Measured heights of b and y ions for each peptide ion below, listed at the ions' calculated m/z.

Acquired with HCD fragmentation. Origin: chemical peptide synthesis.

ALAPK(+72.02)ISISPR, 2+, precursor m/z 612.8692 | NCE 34
1. 175.119 610 "y1"
2. 185.128 648 "b2"
3. 256.166 87 "b3"
4. 272.172 83 "y2"
5. 359.204 89 "y3"
6. 472.288 67 "y4"
7. 485.290 890 "y8^2"
8. 559.320 385 "y5"
9. 672.404 418 "y6"
10. 872.520 228 "y7"
11. 969.573 999 "y8"
12. 1040.610 126 "y9"

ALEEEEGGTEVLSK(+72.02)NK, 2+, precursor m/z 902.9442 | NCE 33
1. 147.113 171 "y1"
2. 185.128 727 "b2"
3. 261.156 464 "y2"
4. 314.171 322 "b3"
5. 443.214 208 "b4"
6. 461.272 510 "y3"
7. 548.304 999 "y4"
8. 572.256 97 "b5"
9. 661.388 623 "y5"
10. 760.456 250 "y6"
11. 889.499 181 "y7"
12. 990.547 184 "y8"
13. 1047.568 320 "y9"
14. 1104.589 860 "y10"
15. 1233.632 483 "y11"
16. 1362.675 325 "y12"
17. 1491.717 246 "y13"

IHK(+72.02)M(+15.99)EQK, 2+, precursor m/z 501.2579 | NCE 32
1. 147.113 240 "y1"
2. 251.150 576 "b2"
3. 275.171 98 "y2"
4. 364.176 67 "b5^2"
5. 444.716 999 "y6^2"
6. 451.266 241 "b3"
7. 551.249 169 "y4"
8. 598.302 39 "b4"
9. 727.344 121 "b5"
10. 751.365 617 "y5"
11. 855.403 75 "b6"
12. 888.424 79 "y6"

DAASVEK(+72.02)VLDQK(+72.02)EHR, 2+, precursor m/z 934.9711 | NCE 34
1. 175.119 393 "y1"
2. 187.071 406 "b2"
3. 258.108 292 "b3"
4. 312.178 354 "y2"
5. 345.140 250 "b4"
6. 387.187 46 "b7^2"
7. 441.220 115 "y3"
8. 444.209 67 "b5"
9. 573.251 109 "b6"
10. 641.337 181 "y4"
11. 648.849 51 "y9^2"
12. 713.370 87 "y10^2"
13. 762.904 66 "y11^2"
14. 769.395 548 "y5"
15. 773.368 123 "b7"
16. 806.420 93 "y12^2"
17. 872.436 29 "b8"
18. 877.458 29 "y14^2"
19. 884.422 653 "y6"
20. 997.506 999 "y7"
21. 1096.575 712 "y8"
22. 1296.691 390 "y9"
23. 1425.733 585 "y10"
24. 1524.802 148 "y11"
25. 1611.834 88 "y12"

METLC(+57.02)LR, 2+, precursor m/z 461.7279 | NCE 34
1. 175.119 288 "y1"
2. 261.090 135 "b2"
3. 281.163 12 "y4^2"
4. 288.203 11 "y2"
5. 331.686 13 "y5^2"
6. 362.138 15 "b3"
7. 561.318 205 "y4"
8. 662.365 999 "y5"
9. 791.408 621 "y6"

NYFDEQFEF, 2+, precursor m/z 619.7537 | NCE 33
1. 166.086 999 "y1"
2. 278.114 437 "b2"
3. 425.182 290 "b3"
4. 540.209 111 "b4"
5. 669.251 140 "b5"
6. 797.310 212 "b6"

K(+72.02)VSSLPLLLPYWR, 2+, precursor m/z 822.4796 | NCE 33
1. 175.119 64 "y1"
2. 300.192 226 "b2"
3. 361.198 17 "y2"
4. 387.224 137 "b3"
5. 474.256 37 "b4"
6. 524.262 11 "y3"
7. 529.313 8 "y8^2"
8. 587.340 17 "b5"
9. 621.314 302 "y4"
10. 734.398 101 "y5"
11. 847.482 63 "y6"
12. 960.567 28 "y7"
13. 1057.619 999 "y8"
14. 1170.703 74 "y9"
15. 1257.735 85 "y10"
16. 1344.767 398 "y11"
17. 1443.836 30 "y12"

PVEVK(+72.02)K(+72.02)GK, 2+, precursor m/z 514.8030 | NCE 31
1. 147.113 185 "y1"
2. 197.128 614 "b2"
3. 204.134 106 "y2"
4. 326.171 312 "b3"
5. 352.221 23 "y5^2"
6. 404.250 281 "y3"
7. 413.239 6 "b6^2"
8. 425.239 119 "b4"
9. 441.750 70 "b7^2"
10. 466.277 17 "y7^2"
11. 604.366 271 "y4"
12. 625.356 17 "b5"
13. 703.435 390 "y5"
14. 825.472 23 "b6"
15. 832.477 999 "y6"
16. 931.546 486 "y7"

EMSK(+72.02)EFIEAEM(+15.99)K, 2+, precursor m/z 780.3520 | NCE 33
1. 147.113 398 "y1"
2. 261.090 346 "b2"
3. 294.148 999 "y2"
4. 423.191 290 "y3"
5. 494.228 797 "y4"
6. 533.742 308 "b8^2"
7. 623.271 304 "y5"
8. 677.281 252 "b5"
9. 736.355 374 "y6"
10. 883.423 552 "y7"
11. 1012.466 432 "y8"

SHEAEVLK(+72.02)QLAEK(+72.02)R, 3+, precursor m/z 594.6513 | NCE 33
1. 175.119 192 "y1"
2. 225.098 168 "b2"
3. 252.642 4 "y3^2"
4. 288.161 21 "y4^2"
5. 344.703 25 "y5^2"
6. 354.141 158 "b3"
7. 375.235 343 "y2"
8. 425.178 125 "b4"
9. 483.748 61 "b8^2"
10. 504.278 400 "y3"
11. 508.790 35 "y7^2"
12. 547.777 11 "b9^2"
13. 554.221 446 "b5"
14. 575.315 999 "y4"
15. 604.320 30 "b10^2"
16. 653.289 735 "b6"
17. 688.399 785 "y5"
18. 704.359 10 "b12^2"
19. 766.373 651 "b7"
20. 816.457 728 "y6"
21. 966.489 164 "b8"
22. 1016.573 186 "y7"
23. 1094.548 105 "b9"
24. 1129.658 19 "y8"
25. 1207.632 5 "b10"

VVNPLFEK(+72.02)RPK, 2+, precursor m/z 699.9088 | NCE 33
1. 147.113 40 "y1"
2. 199.144 370 "b2"
3. 244.166 73 "y2"
4. 313.187 185 "b3"
5. 400.267 59 "y3"
6. 410.240 44 "b4"
7. 438.751 45 "y6^2"
8. 495.293 54 "y7^2"
9. 500.279 26 "b8^2"
10. 523.324 21 "b5"
11. 543.819 736 "y8^2"
12. 600.383 224 "y4"
13. 600.840 388 "y9^2"
14. 650.375 50 "y10^2"
15. 729.425 267 "y5"
16. 876.494 632 "y6"
17. 989.578 201 "y7"
18. 1086.631 999 "y8"
19. 1155.652 44 "b9"
20. 1200.674 381 "y9"
21. 1299.742 22 "y10"

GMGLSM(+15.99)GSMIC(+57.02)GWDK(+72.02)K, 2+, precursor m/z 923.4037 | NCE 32
1. 147.113 681 "y1"
2. 189.069 332 "b2"
3. 246.091 999 "b3"
4. 347.229 987 "y2"
5. 359.175 108 "b4"
6. 446.207 387 "b5"
7. 462.256 378 "y3"
8. 648.335 96 "y4"
9. 705.357 413 "y5"
10. 800.862 71 "y13^2"
11. 865.387 77 "y6"
12. 894.893 313 "y15^2"
13. 978.471 19 "y7"
14. 981.420 20 "b10"
15. 1253.565 318 "y10"